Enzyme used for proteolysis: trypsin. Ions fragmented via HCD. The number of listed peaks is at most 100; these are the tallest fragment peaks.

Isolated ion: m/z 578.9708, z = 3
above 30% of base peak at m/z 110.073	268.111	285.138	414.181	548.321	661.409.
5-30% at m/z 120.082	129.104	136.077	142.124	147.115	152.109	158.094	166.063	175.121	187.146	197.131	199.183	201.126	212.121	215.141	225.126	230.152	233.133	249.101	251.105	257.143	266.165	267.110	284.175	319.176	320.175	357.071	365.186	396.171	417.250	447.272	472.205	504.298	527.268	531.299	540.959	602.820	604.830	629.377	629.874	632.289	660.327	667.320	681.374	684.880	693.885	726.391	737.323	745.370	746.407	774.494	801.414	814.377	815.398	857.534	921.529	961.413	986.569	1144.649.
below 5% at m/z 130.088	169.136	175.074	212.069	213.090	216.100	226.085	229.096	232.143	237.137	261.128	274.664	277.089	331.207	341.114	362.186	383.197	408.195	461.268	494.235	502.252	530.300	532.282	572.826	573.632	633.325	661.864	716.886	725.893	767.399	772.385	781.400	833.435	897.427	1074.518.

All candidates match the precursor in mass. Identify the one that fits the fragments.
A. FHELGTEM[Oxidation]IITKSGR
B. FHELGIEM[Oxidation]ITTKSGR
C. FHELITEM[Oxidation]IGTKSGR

FHELGTEM[Oxidation]IITKSGR, candidate A. b and y ions with a match: 18 for A, 11 for B and 11 for C.

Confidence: confident
Annotation: [(175.121, "y1"), (232.143, "y2"), (319.176, "y3"), (447.272, "y4"), (548.321, "y5"), (274.664, "y5++"), (661.409, "y6"), (331.207, "y6++"), (774.494, "y7"), (921.529, "y8"), (461.268, "y8++"), (604.830, "y11++"), (725.893, "y13++"), (285.138, "b2"), (414.181, "b3"), (527.268, "b4"), (814.377, "b7"), (961.413, "b8"), (158.094, "y1-NH3"), (531.299, "y5-NH3"), (857.534, "y8-CH4SO"), (986.569, "y9-CH4SO"), (1144.649, "y11-CH4SO"), (572.826, "y11-CH4SO++"), (716.886, "y13-H2O++"), (396.171, "b3-H2O"), (472.205, "b8-H2O++"), (772.385, "b14-NH3++"), (257.143, "a2"), (187.146, "IT-CO internal"), (197.131, "IT-H2O internal"), (215.141, "IT internal"), (230.152, "TK internal"), (233.133, "M[Oxidation]I-CO internal"), (249.101, "HE-H2O internal"), (261.128, "M[Oxidation]I internal"), (267.110, "HE internal"), (277.089, "EM[Oxidation] internal"), (110.073, "imm(H)"), (120.082, "imm(F)"), (726.391, "y13++ isotope")]